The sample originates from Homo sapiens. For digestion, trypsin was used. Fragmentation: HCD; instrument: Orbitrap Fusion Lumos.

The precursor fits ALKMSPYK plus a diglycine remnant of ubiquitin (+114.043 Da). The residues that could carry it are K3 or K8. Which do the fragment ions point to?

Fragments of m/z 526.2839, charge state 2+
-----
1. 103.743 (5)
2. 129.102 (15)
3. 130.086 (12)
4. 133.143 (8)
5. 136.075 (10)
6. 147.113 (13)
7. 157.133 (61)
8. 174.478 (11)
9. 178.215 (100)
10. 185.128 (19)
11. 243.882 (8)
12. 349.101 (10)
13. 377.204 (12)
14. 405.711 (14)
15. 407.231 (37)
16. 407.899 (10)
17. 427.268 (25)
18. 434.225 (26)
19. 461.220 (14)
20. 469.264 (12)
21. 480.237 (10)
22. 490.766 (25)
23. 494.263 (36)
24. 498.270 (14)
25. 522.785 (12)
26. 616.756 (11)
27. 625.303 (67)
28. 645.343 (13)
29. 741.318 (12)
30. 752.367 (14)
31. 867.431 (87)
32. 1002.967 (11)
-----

The site that agrees with y3+ at 407.231, y4+ at 494.263 and y5+ at 625.303 is K3 and not K8. The site is K3, and the peptide is written ALK(gg)MSPYK.

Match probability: 99%
Marked peaks:
m/z 129.102: y1-H2O+
m/z 130.086: y1-NH3+
m/z 136.075: imm Y
m/z 147.113: y1+
m/z 157.133: a2+
m/z 185.128: b2+
m/z 407.231: y3+
m/z 427.268: b3+
m/z 434.225: y6++
m/z 461.220: internal K(gg)MS
m/z 490.766: y7++
m/z 494.263: y4+
m/z 625.303: y5+
m/z 645.343: b5+